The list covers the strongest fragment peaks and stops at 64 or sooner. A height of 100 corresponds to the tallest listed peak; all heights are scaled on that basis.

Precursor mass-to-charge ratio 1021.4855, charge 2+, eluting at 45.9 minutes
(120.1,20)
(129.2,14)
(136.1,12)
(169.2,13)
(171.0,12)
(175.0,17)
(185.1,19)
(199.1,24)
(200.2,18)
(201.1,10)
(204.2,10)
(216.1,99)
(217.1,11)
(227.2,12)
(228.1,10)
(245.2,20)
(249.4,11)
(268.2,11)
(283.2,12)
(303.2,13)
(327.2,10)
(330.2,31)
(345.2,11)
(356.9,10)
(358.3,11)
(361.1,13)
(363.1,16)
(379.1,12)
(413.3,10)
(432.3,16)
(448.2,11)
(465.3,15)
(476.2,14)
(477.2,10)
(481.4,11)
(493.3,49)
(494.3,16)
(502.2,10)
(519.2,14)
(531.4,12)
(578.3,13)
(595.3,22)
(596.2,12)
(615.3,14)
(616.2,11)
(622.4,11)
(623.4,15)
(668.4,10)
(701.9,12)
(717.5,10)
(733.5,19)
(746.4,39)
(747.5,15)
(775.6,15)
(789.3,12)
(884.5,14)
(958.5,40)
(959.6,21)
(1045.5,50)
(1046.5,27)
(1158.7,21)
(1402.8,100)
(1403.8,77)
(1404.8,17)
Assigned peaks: y1+ +R 175.0 | y2+ +Q 303.2 | y3+ +E 432.3 | y4+ +S 519.2 | y6+ +NI 746.4 | y8+ +PD 958.5 | y9+ +S 1045.5 | y10+ +L 1158.7 | y12+ +PF 1402.8 | y12++ 701.9 | y13++ +F 775.6 | b2+ +NT 216.1 | b3+ +N 330.2 | b4+ +Y 493.3 | b7+ +FPF 884.5 | y4-NH3+ 502.2 | y5-NH3+ 615.3 | b2-NH3+ 199.1 | b4-NH3+ 476.2 | b5-H2O+ 622.4 | b5-NH3+ 623.4 | a4+ 465.3 | F immonium 120.1 | Y immonium 136.1 | b4+ isotope 494.3 | y6+ isotope 747.5 | y8+ isotope 959.6 | y9+ isotope 1046.5 | y12+ isotope 1403.8
Likeliest peptide: NTNYFPFLSPDNISEQR
Assignment confidence: 0.99
Other possibilities: -
Elemental formula: C91H132N24O30
Error: +1.1 ppm
Share of listed intensity explained: 65%
Protein match: Protein HflK (hflK, P57631)
Protein positions: 375-391

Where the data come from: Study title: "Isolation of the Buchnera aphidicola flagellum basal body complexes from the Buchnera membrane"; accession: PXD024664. The sample was sourced from Buchnera aphidicola str. APS (Acyrthosiphon pisum). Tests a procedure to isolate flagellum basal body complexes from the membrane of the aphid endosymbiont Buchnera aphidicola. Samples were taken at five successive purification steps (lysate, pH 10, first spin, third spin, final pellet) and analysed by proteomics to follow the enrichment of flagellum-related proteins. Recorded for this sample: strain: APS (symbiont of Acyrthosiphon pisum); material: Buchnera cells isolated from pea aphids; host: Acyrthosiphon pisum line LSR1, 4th instar. Proteins were proteolysed with trypsin. Analysis was carried out on Orbitrap Fusion. Fragment m/z values are accurate only to about 0.5.